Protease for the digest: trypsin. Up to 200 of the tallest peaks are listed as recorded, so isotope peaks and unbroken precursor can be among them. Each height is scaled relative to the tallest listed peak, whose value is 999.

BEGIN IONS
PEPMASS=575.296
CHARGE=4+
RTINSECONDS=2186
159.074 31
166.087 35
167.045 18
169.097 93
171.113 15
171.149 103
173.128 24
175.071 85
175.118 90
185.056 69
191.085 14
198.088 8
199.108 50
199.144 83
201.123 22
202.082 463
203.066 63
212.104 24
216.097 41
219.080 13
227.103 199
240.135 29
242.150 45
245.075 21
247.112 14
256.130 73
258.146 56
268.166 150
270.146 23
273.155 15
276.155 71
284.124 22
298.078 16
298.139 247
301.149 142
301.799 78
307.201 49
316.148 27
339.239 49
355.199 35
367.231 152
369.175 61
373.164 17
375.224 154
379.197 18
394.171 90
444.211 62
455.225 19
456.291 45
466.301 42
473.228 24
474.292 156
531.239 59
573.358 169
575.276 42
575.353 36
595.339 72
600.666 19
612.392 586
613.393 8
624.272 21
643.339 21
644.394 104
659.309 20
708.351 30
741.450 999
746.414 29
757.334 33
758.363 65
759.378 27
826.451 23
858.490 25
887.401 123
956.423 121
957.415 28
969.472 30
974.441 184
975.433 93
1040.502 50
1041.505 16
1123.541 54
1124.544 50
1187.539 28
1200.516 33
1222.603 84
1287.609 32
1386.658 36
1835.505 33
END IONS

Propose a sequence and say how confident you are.
DSLQKADESPEAASQPAVVVEK [very likely, 90%]

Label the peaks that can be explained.
y7 = 741.450 | b3-H2O = 298.139 | internal PE = 227.103 | b9 = 974.441 | y5 = 573.358 | y4 = 474.292 | y3 = 375.224 | internal PAVV = 367.231 | internal PAV = 268.166 | b8 = 887.401 | b9-H2O = 956.423 | y6 = 644.394 | internal VV-CO = 171.149 | internal PA = 169.097 | a2 = 175.071 | internal VV = 199.144 | y2 = 276.155 | b2-H2O = 185.056 | b7 = 758.363 | b2 = 203.066 | b4 = 444.211 | internal PEAA = 369.175 | y2-H2O = 258.146 | internal PE-CO = 199.108 | internal LQ = 242.150 | internal PAVVV = 466.301 | internal SQ = 216.097 | b11 = 1200.516 | internal AS = 159.074 | b9-NH3 = 957.415 | b3 = 316.148 | internal SL-CO = 173.128 | internal SL = 201.123 | internal DE = 245.075 | b6 = 643.339 | internal AV = 171.113 | internal SQ-H2O = 198.088

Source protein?
Uncharacterized protein (SMACR_06292, A0A8S8ZWH9), residues 586 to 607.